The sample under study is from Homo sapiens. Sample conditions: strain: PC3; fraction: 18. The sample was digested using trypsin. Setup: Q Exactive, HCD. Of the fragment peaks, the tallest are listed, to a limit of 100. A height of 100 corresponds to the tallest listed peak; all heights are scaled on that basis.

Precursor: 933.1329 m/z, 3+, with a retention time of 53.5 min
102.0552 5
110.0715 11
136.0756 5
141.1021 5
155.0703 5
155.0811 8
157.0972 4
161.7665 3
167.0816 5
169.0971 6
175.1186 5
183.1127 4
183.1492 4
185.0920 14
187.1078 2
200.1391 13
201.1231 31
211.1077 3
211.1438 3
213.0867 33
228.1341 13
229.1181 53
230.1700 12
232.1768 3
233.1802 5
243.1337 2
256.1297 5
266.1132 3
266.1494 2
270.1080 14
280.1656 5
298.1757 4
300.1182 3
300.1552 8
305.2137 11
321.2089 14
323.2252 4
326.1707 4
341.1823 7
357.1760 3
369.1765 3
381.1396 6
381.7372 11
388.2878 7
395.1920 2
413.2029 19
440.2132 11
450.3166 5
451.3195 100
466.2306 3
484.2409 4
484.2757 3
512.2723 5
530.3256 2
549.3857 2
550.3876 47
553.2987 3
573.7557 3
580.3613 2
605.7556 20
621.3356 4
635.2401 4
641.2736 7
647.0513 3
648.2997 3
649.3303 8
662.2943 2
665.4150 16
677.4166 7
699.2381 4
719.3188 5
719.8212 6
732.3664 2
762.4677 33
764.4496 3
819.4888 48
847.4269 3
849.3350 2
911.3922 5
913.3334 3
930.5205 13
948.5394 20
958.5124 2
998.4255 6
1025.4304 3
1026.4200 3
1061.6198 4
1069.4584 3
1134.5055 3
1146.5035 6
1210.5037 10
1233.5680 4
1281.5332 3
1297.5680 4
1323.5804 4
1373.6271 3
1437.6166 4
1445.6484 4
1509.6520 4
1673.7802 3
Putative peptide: VEAPSLDVHM(ox)DSPDINIEGPDVK(tmtpro)
Estimated confidence: 0.99
Modifications: oxidation on M10 and a TMTpro tag on K23
Chemical formula: C114[13C]7H194N28[15N]2O43S
Calculated mass: 2796.3812 Da
Precursor error: -1.6 ppm
Intensity explained: 71%
Bond coverage: 12 of 22
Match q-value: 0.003
From protein: Neuroblast differentiation-associated protein AHNAK (AHNAK, Q09666)
Protein positions: 4949-4971
Organism: Homo sapiens
Precursor neutral mass: 2796.377 Da
Peak labels: 102.0552 -> immonium E, 110.0715 -> immonium H, 141.1021 -> int(AP-CO), 155.0811 -> int(GP), 157.0972 -> int(PS-CO), 167.0816 -> int(PS-H2O), 169.0971 -> int(AP), 185.0920 -> int(PS), 200.1391 -> int(IN-CO), 201.1231 -> a2, 211.1077 -> b2-H2O, 213.0867 -> int(PD), 228.1341 -> int(IN), 229.1181 -> b2, 243.1337 -> int(IE), 256.1297 -> int(APS), 270.1080 -> int(GPD), 280.1656 -> int(PSL-H2O), 298.1757 -> int(PSL), 300.1182 -> int(DSP), 300.1552 -> b3, 305.2137 -> intact tag, 326.1707 -> int(PDI), 357.1760 -> int(NIE), 369.1765 -> int(GPDV), 381.7372 -> y4(2+), 413.2029 -> int(PSLD), 440.2132 -> int(PDIN), 451.3195 -> y1, 466.2306 -> b5-H2O, 484.2409 -> b5, 512.2723 -> int(PSLDV), 550.3876 -> y2, 553.2987 -> int(PDINI), 649.3303 -> int(PSLDVH), 665.4150 -> y3, 762.4677 -> y4, 819.4888 -> y5, 930.5205 -> y6-H2O, 948.5394 -> y6, 1061.6198 -> y7, 1233.5680 -> b12-CH4SO, 1297.5680 -> b12, 1445.6484 -> b14-CH4SO, 1509.6520 -> b14